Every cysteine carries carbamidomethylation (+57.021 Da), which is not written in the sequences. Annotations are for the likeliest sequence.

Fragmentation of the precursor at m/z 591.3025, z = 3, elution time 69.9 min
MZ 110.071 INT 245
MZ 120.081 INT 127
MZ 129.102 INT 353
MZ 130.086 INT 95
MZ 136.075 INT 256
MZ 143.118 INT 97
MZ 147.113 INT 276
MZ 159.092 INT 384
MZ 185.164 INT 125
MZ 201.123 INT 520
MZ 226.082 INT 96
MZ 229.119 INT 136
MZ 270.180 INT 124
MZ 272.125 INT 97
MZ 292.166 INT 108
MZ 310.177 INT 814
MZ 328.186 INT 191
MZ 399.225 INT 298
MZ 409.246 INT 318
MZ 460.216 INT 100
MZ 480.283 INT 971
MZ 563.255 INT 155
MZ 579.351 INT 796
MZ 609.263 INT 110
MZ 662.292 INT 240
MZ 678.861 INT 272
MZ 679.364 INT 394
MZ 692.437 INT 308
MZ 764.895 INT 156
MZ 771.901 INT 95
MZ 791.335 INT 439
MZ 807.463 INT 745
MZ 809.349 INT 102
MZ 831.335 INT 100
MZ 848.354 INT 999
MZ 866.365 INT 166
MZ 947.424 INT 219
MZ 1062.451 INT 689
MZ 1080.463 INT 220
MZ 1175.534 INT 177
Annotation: 147.113: y_1, 310.177: y_2, 409.246: y_3, 480.283: y_4, 579.351: y_5, 692.437: y_6, 807.463: y_7, 609.263: b_5, 809.349: b_7, 866.365: b_8, 1080.463: b_10, 129.102: y_1-H2O, 130.086: y_1-NH3, 292.166: y_2-H2O, 226.082: b_2-H2O, 662.292: b_6-H2O, 791.335: b_7-H2O, 848.354: b_8-H2O, 947.424: b_9-H2O, 1062.451: b_10-H2O, 1175.534: b_11-H2O, 201.123: internal DL-CO, 229.119: internal DL, 270.180: internal VAV, 272.125: internal GVD, 328.186: internal VDL, 399.225: internal DLVA, 110.071: Imm-H, 136.075: Imm-Y
Plausible peptides:
1) ENDLHAEGVDLVAVYK 99%
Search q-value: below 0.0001; Species: Toxoplasma gondii; Precursor neutral mass: 1770.886 Da

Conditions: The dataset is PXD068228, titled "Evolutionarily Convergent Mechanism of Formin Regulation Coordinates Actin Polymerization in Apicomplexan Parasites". In terms of species, the sample is from Toxoplasma gondii ME49. Experimental condition: strain: ME49; extract: in-gel tryptic digest. The proteins underwent trypsin digestion. MS instrument: Orbitrap Eclipse.